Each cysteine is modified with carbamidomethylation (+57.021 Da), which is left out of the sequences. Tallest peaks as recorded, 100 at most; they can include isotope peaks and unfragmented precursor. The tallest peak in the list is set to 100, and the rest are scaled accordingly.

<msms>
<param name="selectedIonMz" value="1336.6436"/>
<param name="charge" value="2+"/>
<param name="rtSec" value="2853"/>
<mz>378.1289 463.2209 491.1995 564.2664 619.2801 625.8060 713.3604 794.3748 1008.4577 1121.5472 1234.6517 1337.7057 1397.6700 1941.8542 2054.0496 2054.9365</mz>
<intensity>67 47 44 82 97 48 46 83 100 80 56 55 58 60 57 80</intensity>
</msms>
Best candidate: IDDFQIEADDIYIIDVMVTSGDGK, probability 0.90
Modifications: none
Elemental formula: C117H182N26O43S
Calculated mass: 2671.2575 Da
Error: +5.7 ppm
Share of listed intensity explained: 57%
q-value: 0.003
Measured neutral mass: 2671.273 Da
Interpreted peaks:
mz,ion
1008.46,y10
619.28,b5
794.37,y8
564.27,y6
1121.55,y11
2054.05,y19
1234.65,y12
463.22,y5

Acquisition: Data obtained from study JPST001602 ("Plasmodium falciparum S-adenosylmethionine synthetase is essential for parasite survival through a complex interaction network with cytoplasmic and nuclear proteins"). Experimental condition: organism: Plasmodium falciparum; strain: NF54; extract: streptavidin pull-down of biotinylated proteins; method: nanoLC-MS/MS Orbitrap Exploris 480 DDA positive mode. The proteins had been digested by trypsin. Fragmentation type: HCD.